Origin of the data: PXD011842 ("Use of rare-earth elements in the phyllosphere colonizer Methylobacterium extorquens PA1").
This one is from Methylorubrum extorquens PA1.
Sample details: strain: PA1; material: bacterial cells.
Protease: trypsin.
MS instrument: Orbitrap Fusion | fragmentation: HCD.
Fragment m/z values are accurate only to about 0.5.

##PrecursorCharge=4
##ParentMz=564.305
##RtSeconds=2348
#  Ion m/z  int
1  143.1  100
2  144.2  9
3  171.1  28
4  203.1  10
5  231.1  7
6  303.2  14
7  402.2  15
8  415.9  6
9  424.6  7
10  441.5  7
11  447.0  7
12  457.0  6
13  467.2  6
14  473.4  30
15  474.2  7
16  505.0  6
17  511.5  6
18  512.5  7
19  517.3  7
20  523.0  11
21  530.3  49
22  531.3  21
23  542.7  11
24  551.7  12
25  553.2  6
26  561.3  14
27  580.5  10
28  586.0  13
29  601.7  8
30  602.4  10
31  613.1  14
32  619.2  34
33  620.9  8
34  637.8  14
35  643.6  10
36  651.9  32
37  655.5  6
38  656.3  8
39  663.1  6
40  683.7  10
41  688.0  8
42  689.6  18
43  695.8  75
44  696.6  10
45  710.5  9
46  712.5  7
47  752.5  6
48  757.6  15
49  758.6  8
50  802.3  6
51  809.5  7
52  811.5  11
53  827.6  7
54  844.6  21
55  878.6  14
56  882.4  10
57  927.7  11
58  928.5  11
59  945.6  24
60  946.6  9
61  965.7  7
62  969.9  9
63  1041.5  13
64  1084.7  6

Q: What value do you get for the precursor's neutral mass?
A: M = (m/z − 1.00728) × 4 = 2253.191 Da.

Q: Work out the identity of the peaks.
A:
| m/z | ion |
|---|---|
| 303.2 | y2 |
| 402.2 | y3 |
| 473.4 | y4 |
| 530.3 | y5 |
| 643.6 | y6 |
| 757.6 | y7 |
| 844.6 | y8 |
| 945.6 | y9 |
| 523.0 | y10^2 |
| 551.7 | y11^2 |
| 601.7 | y12^2 |
| 637.8 | y13^2 |
| 688.0 | y14^2 |
| 752.5 | y15^2 |
| 809.5 | y16^2 |
| 586.0 | y17^3 |
| 651.9 | y19^3 |
| 695.8 | y20^3 |
| 171.1 | b2 |
| 655.5 | b13^2 |
| 512.5 | y5-18 |
| 1084.7 | y11-17 |
| 143.1 | a2 |
| 531.3 | y5 M+1 |
| 758.6 | y7 M+1 |
| 946.6 | y9 M+1 |

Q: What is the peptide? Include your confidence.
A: AVMVVHNETATGVTSNIGAVRK
Confidence: almost certain

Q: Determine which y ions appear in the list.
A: y2, y3, y4, y5, y6, y7, y8, y9, y10, y11, y12, y13, y14, y15, y16, y17, y19 and y20.